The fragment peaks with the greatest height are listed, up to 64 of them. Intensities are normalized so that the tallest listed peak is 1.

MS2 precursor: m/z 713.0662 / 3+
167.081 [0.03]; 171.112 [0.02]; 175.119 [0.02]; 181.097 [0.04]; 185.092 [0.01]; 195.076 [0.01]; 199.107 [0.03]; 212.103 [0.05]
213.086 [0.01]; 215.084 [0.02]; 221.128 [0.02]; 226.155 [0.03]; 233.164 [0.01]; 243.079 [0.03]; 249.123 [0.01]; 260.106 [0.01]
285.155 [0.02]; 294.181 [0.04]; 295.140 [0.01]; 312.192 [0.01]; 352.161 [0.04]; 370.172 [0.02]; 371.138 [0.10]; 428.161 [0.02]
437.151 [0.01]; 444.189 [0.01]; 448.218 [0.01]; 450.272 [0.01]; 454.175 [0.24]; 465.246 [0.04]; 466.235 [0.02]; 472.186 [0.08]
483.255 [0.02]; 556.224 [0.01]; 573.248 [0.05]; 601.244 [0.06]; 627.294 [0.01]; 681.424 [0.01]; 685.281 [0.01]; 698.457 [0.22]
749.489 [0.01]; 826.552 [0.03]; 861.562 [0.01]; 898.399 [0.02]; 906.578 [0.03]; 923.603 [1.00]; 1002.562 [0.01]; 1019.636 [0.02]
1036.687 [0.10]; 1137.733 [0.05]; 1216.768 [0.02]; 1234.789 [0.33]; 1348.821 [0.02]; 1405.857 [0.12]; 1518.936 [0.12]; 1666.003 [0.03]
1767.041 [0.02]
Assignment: [-17.0265]-QMQTFLGNPTIPKPSIILR
Estimated confidence: 0.99
Chemical formula: C98H161N25O26S; Calculated mass: 2136.1765 Da; Matched intensity: 89%; Cleavages seen: 13 of 18; Order taken from the database: Q1-M2, P14-L18
Fragment ions:
ion	m/z
y1	175.119
y6	698.457
y7	826.552
y8	923.603
y9	1036.687
y10	1137.733
y11	1234.789
y12	1348.821
y13	1405.857
y14	1518.936
y15	1666.003
y16	1767.041
b2	243.079
b3	371.138
b4	472.186
y6-NH3	681.424
y8-NH3	906.578
y11-H2O	1216.768
b4-H2O	454.175
b5-H2O	601.244
a2	215.084
a4	444.189
PS-H2O internal	167.081
LG internal	171.112
PT-H2O internal	181.097
PS internal	185.092
PT internal	199.107
NP internal	212.103
TF-CO internal	221.128
PK internal	226.155
TF internal	249.123
MQ internal	260.106
LGN internal	285.155
PTI-H2O internal	294.181
PTI internal	312.192
GNPT internal	370.172

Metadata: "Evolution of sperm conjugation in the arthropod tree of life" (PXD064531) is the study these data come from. The sample: organism: Cuerna striata; material: spermatostyles (pooled from several males); extract: SDS-PAGE gel slice, in-gel tryptic digest; fraction: gel slice 3. Protein cleavage by trypsin. Acquisition instrument: Orbitrap Fusion Lumos.